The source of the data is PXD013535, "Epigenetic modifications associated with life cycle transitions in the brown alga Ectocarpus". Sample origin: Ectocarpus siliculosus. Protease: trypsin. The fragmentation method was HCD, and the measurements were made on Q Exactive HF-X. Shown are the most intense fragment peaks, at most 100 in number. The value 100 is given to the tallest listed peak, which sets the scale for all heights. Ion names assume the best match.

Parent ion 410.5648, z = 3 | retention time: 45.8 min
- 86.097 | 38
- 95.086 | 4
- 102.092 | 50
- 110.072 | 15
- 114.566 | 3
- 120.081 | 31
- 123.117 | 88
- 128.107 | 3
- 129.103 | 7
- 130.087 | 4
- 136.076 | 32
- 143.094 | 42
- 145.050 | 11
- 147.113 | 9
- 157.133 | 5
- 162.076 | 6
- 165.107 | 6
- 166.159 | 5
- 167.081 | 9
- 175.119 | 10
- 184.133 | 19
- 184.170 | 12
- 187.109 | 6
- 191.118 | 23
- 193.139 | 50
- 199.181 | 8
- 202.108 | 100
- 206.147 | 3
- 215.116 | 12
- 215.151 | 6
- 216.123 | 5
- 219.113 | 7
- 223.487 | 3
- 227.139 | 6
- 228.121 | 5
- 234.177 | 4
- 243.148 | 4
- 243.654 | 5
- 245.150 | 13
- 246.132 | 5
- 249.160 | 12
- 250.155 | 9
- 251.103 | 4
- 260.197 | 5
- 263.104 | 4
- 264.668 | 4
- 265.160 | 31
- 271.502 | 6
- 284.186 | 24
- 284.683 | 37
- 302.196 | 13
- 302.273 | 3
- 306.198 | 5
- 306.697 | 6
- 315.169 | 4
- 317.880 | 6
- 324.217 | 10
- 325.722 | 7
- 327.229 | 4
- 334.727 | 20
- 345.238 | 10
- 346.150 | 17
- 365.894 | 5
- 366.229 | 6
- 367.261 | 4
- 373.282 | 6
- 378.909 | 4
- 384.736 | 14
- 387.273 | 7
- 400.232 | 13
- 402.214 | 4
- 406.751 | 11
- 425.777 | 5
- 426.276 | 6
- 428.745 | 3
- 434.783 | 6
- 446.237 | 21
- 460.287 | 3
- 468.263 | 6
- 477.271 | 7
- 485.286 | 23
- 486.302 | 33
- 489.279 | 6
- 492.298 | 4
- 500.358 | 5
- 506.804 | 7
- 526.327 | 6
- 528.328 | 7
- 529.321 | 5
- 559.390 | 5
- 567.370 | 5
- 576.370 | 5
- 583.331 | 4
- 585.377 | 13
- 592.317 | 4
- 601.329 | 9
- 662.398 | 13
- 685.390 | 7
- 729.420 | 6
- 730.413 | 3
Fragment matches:
86.097 imm. L/I
136.076 imm. Y
120.081 imm. F
110.072 imm. H
662.398 y6
400.232 y7++
249.160 a2
175.119 y1
477.271 y9++
492.298 y4
428.745 y8++
Top candidate: IYPGHGIVFAR (strong)
Formula: C59H88N16O13 | Calculated mass: 1228.6717 Da | Precursor error: +0.7 ppm | Bond coverage: 6 of 10 | Protein match: Large ribosomal subunit protein eL24-related N-terminal domain-containing protein (Esi_0357_0002, D7FZ76) | Residues: 14-24 | Species: Ectocarpus siliculosus | Observed mass: 1228.673 Da